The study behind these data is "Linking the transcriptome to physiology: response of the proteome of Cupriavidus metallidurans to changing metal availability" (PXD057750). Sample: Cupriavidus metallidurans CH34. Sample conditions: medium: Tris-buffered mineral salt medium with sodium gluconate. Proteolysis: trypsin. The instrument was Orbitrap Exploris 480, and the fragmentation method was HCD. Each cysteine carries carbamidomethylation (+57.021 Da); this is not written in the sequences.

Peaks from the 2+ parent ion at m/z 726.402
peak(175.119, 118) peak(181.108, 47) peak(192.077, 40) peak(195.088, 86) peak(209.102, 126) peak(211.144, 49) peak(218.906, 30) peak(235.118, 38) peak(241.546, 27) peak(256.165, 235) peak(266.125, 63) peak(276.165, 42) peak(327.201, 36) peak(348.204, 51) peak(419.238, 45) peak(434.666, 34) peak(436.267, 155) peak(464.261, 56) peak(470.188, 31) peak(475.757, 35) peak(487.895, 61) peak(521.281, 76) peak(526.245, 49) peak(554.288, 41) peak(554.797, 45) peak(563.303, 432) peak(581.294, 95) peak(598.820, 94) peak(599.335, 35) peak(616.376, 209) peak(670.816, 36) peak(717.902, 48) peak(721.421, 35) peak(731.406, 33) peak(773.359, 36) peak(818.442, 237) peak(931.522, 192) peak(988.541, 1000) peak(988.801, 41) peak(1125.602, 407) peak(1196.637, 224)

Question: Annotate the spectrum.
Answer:
ion	m/z
y1	175.119
y2	276.165
y5	616.376
y6	731.406
y7	818.442
y8	931.522
y9	988.541
y10	1125.602
y10 2+	563.303
y11	1196.637
y11 2+	598.820
b3	256.165
b4	327.201
b5	464.261
b6	521.281
y10-H2O 2+	554.288
y10-NH3 2+	554.797
a5	436.267
AH-CO internal	181.108
HG internal	195.088
AH internal	209.102
AHG internal	266.125

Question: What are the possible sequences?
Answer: AAIAHGLSDNLITR, probability 0.99

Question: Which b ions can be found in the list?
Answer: b3, b4, b5 and b6.

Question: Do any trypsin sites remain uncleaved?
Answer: No, none.

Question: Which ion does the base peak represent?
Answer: The ion y9 accounts for m/z 988.541: the last 9 residues (GLSDNLITR), charge 1+.